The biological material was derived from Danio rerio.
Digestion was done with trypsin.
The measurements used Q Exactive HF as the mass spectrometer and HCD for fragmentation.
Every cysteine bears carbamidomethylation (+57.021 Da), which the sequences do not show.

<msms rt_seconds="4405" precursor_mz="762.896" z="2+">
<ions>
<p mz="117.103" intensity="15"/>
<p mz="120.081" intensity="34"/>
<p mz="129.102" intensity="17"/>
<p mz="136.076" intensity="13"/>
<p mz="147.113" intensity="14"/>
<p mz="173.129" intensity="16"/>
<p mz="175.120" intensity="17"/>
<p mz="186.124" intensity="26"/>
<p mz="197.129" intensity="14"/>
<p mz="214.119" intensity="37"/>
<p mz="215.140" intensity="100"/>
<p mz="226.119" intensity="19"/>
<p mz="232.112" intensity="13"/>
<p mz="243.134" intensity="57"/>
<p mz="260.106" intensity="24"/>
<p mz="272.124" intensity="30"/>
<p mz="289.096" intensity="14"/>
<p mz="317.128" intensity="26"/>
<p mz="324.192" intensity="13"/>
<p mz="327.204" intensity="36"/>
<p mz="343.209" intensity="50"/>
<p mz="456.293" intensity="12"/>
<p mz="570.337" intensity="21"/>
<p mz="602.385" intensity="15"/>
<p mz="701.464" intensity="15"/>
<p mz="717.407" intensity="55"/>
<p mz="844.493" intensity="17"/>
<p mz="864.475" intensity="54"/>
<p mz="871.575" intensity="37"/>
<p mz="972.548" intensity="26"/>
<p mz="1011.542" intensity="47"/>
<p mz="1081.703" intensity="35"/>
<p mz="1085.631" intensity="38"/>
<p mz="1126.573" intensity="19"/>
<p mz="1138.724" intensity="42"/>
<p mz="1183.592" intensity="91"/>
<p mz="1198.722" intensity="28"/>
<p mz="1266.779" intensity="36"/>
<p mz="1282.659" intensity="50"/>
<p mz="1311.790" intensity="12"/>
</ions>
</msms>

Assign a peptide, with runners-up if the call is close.
EIVGDFFFNLPAR (confidence 99%)

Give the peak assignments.
- 120.081: imm. F
- 175.120: y1
- 215.140: a2
- 243.134: b2
- 272.124: internal VGD
- 324.192: b3-H2O
- 343.209: y3
- 456.293: y4
- 570.337: y5
- 717.407: y6
- 864.475: y7
- 1011.542: y8
- 1126.573: y9
- 1183.592: y10
- 1282.659: y11
Probably mixed in: NVIILQTVLQEVR, charge 2, m/z 762.96; its peaks: b2 214.119, b3 327.204, y7 844.493, y8 972.548, y9 1085.631, y10 1198.722